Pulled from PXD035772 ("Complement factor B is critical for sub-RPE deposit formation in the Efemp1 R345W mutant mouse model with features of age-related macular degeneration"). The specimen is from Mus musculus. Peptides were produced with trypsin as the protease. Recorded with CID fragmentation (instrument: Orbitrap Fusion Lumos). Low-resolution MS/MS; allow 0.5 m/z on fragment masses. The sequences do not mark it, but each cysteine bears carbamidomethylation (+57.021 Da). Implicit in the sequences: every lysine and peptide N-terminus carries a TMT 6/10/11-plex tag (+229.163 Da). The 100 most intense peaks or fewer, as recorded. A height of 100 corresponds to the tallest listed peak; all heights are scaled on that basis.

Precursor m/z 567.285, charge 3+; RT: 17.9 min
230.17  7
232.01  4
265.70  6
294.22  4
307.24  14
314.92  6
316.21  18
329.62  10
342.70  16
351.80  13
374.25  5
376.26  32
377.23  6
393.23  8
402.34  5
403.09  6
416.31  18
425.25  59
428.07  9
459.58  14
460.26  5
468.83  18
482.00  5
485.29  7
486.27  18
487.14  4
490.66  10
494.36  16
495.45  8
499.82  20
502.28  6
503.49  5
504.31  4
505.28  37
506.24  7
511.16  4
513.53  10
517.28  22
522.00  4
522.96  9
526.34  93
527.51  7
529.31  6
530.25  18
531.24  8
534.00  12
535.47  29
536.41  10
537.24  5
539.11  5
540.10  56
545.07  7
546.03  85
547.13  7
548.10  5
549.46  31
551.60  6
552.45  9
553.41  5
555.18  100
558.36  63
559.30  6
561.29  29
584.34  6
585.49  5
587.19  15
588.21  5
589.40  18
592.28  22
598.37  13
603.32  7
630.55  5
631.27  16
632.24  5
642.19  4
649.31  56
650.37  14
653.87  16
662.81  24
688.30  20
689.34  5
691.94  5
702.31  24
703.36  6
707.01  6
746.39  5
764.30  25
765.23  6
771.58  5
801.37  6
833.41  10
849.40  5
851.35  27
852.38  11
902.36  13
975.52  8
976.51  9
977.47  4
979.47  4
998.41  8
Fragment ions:
mz,ion
376.26,y1 +K
505.28,y2 +E
592.28,y3 +S
649.31,y4 +G
764.30,y5 +D
851.35,y6 +S
998.41,y7 +M[Oxidation]
499.82,y7 2+
535.47,y8 2+ +A
393.23,b1 +Y
530.25,b2 +H
631.27,b3 +T
316.21,b3 2+
702.31,b4 +A
351.80,b4 2+
849.40,b5 +M[Oxidation]
425.25,b5 2+
468.83,b6 2+ +S
526.34,b7 2+ +D
555.18,b8 2+ +G
598.37,b9 2+ +S
662.81,b10 2+ +E
833.41,y6-H2O
416.31,b5-H2O 2+
517.28,b7-H2O 2+
589.40,b9-H2O 2+
653.87,b10-H2O 2+
502.28,a2
603.32,a3
561.29,prec-H2O 3+
377.23,y1 isotope
506.24,y2 isotope
531.24,b2 isotope
632.24,b3 isotope
650.37,y4 isotope
703.36,b4 isotope
765.23,y5 isotope
852.38,y6 isotope
Interpretation: YHTAM[Oxidation]SDGSEK, probability 99%
Modifications: oxidation on M5
Chemical formula: C66[13C]8H116N16[15N]2O25S
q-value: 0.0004
Precursor neutral mass: 1698.833 Da
Stretches of unproven order: none